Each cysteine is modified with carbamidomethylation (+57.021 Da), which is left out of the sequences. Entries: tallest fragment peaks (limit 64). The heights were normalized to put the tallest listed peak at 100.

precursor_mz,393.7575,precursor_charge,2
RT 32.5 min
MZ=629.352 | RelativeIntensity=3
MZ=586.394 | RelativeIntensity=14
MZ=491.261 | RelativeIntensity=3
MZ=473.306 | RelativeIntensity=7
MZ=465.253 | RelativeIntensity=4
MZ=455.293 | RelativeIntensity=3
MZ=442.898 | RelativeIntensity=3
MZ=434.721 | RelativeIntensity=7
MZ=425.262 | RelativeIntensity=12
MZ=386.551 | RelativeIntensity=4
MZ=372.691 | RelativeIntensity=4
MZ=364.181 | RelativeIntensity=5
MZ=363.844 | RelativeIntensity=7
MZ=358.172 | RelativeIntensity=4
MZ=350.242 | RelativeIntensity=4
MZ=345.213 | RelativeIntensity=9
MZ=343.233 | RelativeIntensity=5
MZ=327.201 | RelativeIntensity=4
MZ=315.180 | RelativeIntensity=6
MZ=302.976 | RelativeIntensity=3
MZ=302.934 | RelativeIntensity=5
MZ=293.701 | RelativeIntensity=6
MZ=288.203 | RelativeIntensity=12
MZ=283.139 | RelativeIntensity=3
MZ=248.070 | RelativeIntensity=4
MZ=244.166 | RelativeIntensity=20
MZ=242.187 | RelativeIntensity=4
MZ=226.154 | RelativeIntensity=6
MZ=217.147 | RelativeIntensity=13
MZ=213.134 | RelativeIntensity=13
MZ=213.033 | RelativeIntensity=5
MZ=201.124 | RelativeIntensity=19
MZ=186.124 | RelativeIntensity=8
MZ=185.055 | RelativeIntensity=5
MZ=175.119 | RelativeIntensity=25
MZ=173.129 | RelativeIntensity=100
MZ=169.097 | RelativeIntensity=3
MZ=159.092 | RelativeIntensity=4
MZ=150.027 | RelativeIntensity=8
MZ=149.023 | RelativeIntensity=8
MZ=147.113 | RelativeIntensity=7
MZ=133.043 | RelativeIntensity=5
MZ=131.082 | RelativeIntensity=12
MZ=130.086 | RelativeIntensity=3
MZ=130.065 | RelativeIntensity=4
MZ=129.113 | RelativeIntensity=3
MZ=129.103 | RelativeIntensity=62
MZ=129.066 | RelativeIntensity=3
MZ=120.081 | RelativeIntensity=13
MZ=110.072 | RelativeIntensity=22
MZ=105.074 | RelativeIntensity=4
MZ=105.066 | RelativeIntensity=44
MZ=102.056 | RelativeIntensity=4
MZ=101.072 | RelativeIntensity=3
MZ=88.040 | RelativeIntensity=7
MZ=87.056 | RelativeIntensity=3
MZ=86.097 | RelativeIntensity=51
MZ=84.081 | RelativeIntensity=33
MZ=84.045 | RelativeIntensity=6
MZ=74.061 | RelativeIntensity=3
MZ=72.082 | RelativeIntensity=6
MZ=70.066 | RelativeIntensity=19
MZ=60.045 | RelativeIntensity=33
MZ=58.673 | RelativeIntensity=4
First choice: SIIKTPK - confident
Molecular formula: C36H67N9O10; Mass error: -0.8 ppm; Matched intensity: 56%; Bond coverage: 6 of 6; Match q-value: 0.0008
Marked peaks: 60.045 -> a1, 70.066 -> P immonium, 74.061 -> T immonium, 84.081 -> K-NH3 immonium, 86.097 -> L/I immonium, 129.103 -> y1-H2O, 130.086 -> y1-NH3, 147.113 -> y1, 173.129 -> a2, 201.124 -> b2, 226.154 -> y2-H2O, 242.187 -> IK internal, 244.166 -> y2, 293.701 -> y5++, 327.201 -> y3-H2O, 343.233 -> IKT internal, 345.213 -> y3, 350.242 -> y6++, 455.293 -> y4-H2O, 473.306 -> y4, 586.394 -> y5

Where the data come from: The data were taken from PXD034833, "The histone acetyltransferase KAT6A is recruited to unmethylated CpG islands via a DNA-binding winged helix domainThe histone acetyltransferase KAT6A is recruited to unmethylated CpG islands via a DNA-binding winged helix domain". Source organism: Homo sapiens. Proteins were digested with trypsin. Spectra from Q Exactive HF, fragmentation method HCD.